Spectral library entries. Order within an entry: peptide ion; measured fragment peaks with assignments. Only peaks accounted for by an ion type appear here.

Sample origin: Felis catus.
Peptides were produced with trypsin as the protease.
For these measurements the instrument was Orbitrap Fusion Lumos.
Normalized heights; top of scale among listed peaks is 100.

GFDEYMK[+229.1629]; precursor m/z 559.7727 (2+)
120.080 → 24 (immonium F)
136.075 → 22 (immonium Y)
177.102 → 49 (a_2)
205.097 → 23 (b_2)
217.082 → 7 (internal DE-28)
230.170 → 76 (whole tag)
245.076 → 21 (internal DE)
320.124 → 23 (b_3)
376.275 → 99 (y_1)
507.316 → 100 (y_2)
670.378 → 68 (y_3)
781.410 → 8 (y_4-18)
799.419 → 21 (y_4)
914.447 → 24 (y_5)
Est. probability: 98%

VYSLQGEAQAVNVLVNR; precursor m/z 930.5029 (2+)
101.071 → 16 (immonium Q)
136.075 → 58 (immonium Y)
173.128 → 25 (internal SL-28)
175.119 → 26 (y_1)
201.123 → 21 (internal SL)
214.118 → 15 (internal VN)
233.092 → 9 (internal YS-18)
235.144 → 58 (a_2)
242.149 → 19 (internal LQ)
251.102 → 16 (internal YS)
258.109 → 7 (internal GEA)
263.139 → 62 (b_2)
272.135 → 14 (y_2-17)
285.155 → 8 (internal AVN)
289.162 → 27 (y_2)
299.172 → 8 (internal LQG)
311.170 → 7 (internal SLQ-18)
315.130 → 13 (internal QGE)
327.203 → 8 (internal NVL)
329.182 → 23 (internal SLQ)
332.160 → 71 (b_3-18)
350.171 → 49 (b_3)
386.166 → 9 (internal QGEA)
388.230 → 31 (y_3)
445.246 → 11 (b_4-18)
484.290 → 7 (y_4-17)
501.314 → 45 (y_4)
600.383 → 21 (y_5)
697.396 → 11 (y_6-17)
714.425 → 47 (y_6)
813.492 → 38 (y_7)
884.532 → 47 (y_8)
885.532 → 50 (y_8 M+1)
995.567 → 12 (y_9-17)
1012.588 → 55 (y_9)
1083.625 → 71 (y_10)
1084.628 → 88 (y_10 M+1)
1212.667 → 21 (y_11)
1213.672 → 29 (y_11 M+1)
1252.669 → 13 (y_12-17)
1253.664 → 14 (y_12-17 M+1)
1269.689 → 100 (y_12)
1380.725 → 17 (y_13-17)
1397.749 → 25 (y_13)
Est. probability: 99%

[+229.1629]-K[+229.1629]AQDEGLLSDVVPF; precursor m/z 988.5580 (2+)
169.133 → 1 (internal VP-28)
197.129 → 1 (internal VP)
230.169 → 6 (whole tag)
263.138 → 20 (y_2)
362.206 → 2 (y_3)
587.426 → 3 (b_1)
600.851 → 23 (b_7(2+))
657.393 → 17 (b_8(2+))
691.904 → 3 (b_9-18(2+))
700.909 → 6 (b_9(2+))
749.417 → 14 (b_10-18(2+))
758.422 → 100 (b_10(2+))
786.522 → 1 (b_3)
798.954 → 1 (b_11-18(2+))
807.956 → 12 (b_11(2+))
857.494 → 2 (b_12(2+))
901.545 → 5 (b_4)
1030.595 → 1 (b_5)
1087.610 → 1 (b_6)
1172.704 → 2 (a_7)
1200.692 → 3 (b_7)
1313.774 → 2 (b_8)
1515.836 → 8 (b_10)
1614.899 → 2 (b_11)
1713.965 → 2 (b_12)
Est. probability: 99%

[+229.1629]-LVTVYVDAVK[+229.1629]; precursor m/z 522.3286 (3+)
136.075 → 57 (immonium Y)
159.076 → 3 (internal DA-28)
187.071 → 2 (internal DA)
187.107 → 2 (internal VD-28)
215.102 → 8 (internal VD)
230.170 → 16 (whole tag)
235.144 → 8 (internal VY-28)
238.175 → 2 (y_2(2+))
263.139 → 5 (internal VY)
286.139 → 3 (internal VDA)
315.259 → 3 (a_1)
343.254 → 9 (b_1)
359.250 → 1 (y_1-17)
376.276 → 90 (y_1)
378.166 → 9 (internal YVD)
414.327 → 2 (a_2)
442.323 → 13 (b_2)
475.344 → 54 (y_2)
515.370 → 2 (a_3)
525.360 → 14 (b_3-18)
543.370 → 43 (b_3)
546.381 → 34 (y_3)
614.444 → 9 (a_4)
624.429 → 21 (b_4-18)
642.439 → 100 (b_4)
643.398 → 2 (y_4-18)
661.408 → 59 (y_4)
742.463 → 1 (y_5-18)
760.476 → 10 (y_5)
777.507 → 7 (a_5)
805.501 → 67 (b_5)
904.569 → 5 (b_6)
923.539 → 2 (y_6)
1019.596 → 7 (b_7)
1090.637 → 3 (b_8)
Est. probability: 99%

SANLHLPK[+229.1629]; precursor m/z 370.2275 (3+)
110.071 → 30 (immonium H)
159.076 → 7 (b_2)
186.087 → 4 (internal AN)
223.155 → 14 (internal LH-28)
230.170 → 14 (whole tag)
237.167 → 6 (y_2(2+))
251.150 → 16 (internal LH)
273.119 → 3 (b_3)
362.239 → 1 (y_4(2+))
364.233 → 3 (internal LHL)
365.193 → 13 (internal NLH)
376.275 → 28 (y_1)
386.203 → 1 (b_4)
436.229 → 3 (internal ANLH)
455.316 → 1 (y_2-18)
473.327 → 100 (y_2)
478.276 → 1 (internal NLHL)
495.267 → 3 (a_5)
523.261 → 1 (b_5)
568.399 → 2 (y_3-18)
586.411 → 13 (y_3)
723.469 → 2 (y_4)
Est. probability: 99%